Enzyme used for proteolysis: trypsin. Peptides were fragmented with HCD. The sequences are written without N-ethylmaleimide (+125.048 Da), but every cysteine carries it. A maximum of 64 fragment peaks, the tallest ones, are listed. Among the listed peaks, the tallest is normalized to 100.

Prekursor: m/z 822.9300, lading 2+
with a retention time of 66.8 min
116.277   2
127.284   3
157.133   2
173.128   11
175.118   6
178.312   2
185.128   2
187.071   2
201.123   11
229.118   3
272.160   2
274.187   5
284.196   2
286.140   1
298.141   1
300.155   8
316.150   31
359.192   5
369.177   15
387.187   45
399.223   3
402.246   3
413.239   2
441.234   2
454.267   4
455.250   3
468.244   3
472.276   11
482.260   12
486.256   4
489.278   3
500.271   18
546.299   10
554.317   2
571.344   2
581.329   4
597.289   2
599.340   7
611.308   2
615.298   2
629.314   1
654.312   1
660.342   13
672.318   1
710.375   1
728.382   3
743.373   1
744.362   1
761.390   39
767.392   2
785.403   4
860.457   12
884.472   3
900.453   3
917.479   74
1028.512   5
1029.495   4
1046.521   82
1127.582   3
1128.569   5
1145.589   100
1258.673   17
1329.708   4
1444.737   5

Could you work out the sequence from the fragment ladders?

The 2+ precursor at m/z 822.9300 corresponds to a neutral mass of 1643.845 Da.

y ladder as read from the C-terminus, with water plus a proton (19.018) as the base:
y1 175.118: +156.100 = R
y2 274.187: +99.069 = V
y3 402.246: +128.059 = Q
y4 489.278: +87.032 = S
y5 546.299: +57.021 = G
y6 660.342: +114.043 = N
y7 761.390: +101.048 = T
y8 860.457: +99.067 = V
y9 917.479: +57.022 = G
y10 1046.521: +129.042 = E
y11 1145.589: +99.068 = V
y12 1258.673: +113.084 = L/I
y13 1329.708: +71.035 = A
y14 1444.737: +115.029 = D
Gap between the last y ion and the whole peptide (MH+): 200.12 = a mass that would fit L/I + S, or T + V

b series | from N-terminus | start H+ (1.007):
b2 201.123: +200.116 = a mass that would fit L/I + S, or T + V
b3 316.150: +115.027 = D
b4 387.187: +71.037 = A
b5 500.271: +113.084 = L/I
b6 599.340: +99.069 = V
b7 728.382: +129.042 = E
b8 785.403: +57.021 = G
b9 884.472: +99.069 = V

These steps get as far as <200.116>DALVEGVTNGSQVR, leaving the gaps open. Any L could be I.

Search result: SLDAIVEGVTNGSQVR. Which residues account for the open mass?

200.116 Da is SL, whose residues add up to 200.116.
Its calculated mass is 1643.848 Da, and the precursor gives 1643.845.

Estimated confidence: high
Assignments:
| m/z | ion |
|---|---|
| 175.118 | y1 |
| 274.187 | y2 |
| 402.246 | y3 |
| 489.278 | y4 |
| 546.299 | y5 |
| 660.342 | y6 |
| 761.390 | y7 |
| 860.457 | y8 |
| 917.479 | y9 |
| 1046.521 | y10 |
| 1145.589 | y11 |
| 1258.673 | y12 |
| 1329.708 | y13 |
| 1444.737 | y14 |
| 201.123 | b2 |
| 316.150 | b3 |
| 387.187 | b4 |
| 500.271 | b5 |
| 599.340 | b6 |
| 728.382 | b7 |
| 785.403 | b8 |
| 884.472 | b9 |
| 743.373 | y7-H2O |
| 744.362 | y7-NH3 |
| 900.453 | y9-NH3 |
| 1028.512 | y10-H2O |
| 1029.495 | y10-NH3 |
| 1127.582 | y11-H2O |
| 1128.569 | y11-NH3 |
| 298.141 | b3-H2O |
| 369.177 | b4-H2O |
| 482.260 | b5-H2O |
| 581.329 | b6-H2O |
| 710.375 | b7-H2O |
| 767.392 | b8-H2O |
| 173.128 | a2 |
| 359.192 | a4 |
| 472.276 | a5 |
| 571.344 | a6 |
| 157.133 | internal AI-CO |
| 185.128 | internal AI |
| 187.071 | internal DA |
| 229.118 | internal LD |
| 284.196 | internal AIV |
| 286.140 | internal VEG |
| 300.155 | internal LDA |
| 399.223 | internal DAIV |
| 413.239 | internal LDAI |